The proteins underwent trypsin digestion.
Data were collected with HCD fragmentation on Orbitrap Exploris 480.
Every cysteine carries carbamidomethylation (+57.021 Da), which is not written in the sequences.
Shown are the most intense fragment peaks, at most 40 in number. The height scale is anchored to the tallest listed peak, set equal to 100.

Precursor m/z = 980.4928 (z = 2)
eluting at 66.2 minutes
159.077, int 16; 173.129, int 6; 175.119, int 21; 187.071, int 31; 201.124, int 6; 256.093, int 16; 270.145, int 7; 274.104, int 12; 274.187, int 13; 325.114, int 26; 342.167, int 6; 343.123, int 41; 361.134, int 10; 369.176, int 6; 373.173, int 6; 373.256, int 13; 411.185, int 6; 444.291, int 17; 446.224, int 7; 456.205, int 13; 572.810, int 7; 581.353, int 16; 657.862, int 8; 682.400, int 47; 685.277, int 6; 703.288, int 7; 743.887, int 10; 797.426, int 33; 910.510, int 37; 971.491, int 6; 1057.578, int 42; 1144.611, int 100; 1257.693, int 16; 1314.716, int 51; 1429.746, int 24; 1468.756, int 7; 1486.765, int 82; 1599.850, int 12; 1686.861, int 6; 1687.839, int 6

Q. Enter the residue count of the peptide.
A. Its length is 19 residues.

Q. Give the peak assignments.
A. 175.119 = y1 +R; 274.187 = y2 +V; 373.256 = y3 +V; 444.291 = y4 +A; 581.353 = y5 +H; 682.400 = y6 +T; 797.426 = y7 +D; 910.510 = y8 +L; 1057.578 = y9 +F; 1144.611 = y10 +S; 572.810 = y10 2+; 1257.693 = y11 +L; 1314.716 = y12 +G; 657.862 = y12 2+; 1429.746 = y13 +D; 1486.765 = y14 +G; 743.887 = y14 2+; 1599.850 = y15 +L; 187.071 = b2 +DA; 274.104 = b3 +S; 361.134 = b4 +S; 703.288 = b8; 1468.756 = y14-H2O; 256.093 = b3-H2O; 343.123 = b4-H2O; 456.205 = b5-H2O; 685.277 = b8-H2O; 159.077 = a2; 971.491 = precursor-H2O 2+; 173.129 = int(SL-CO); 201.124 = int(SL); 373.173 = int(SLGD)

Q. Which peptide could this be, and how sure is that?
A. {"DASSLGDGLSFLDTHAVVR": "99%"}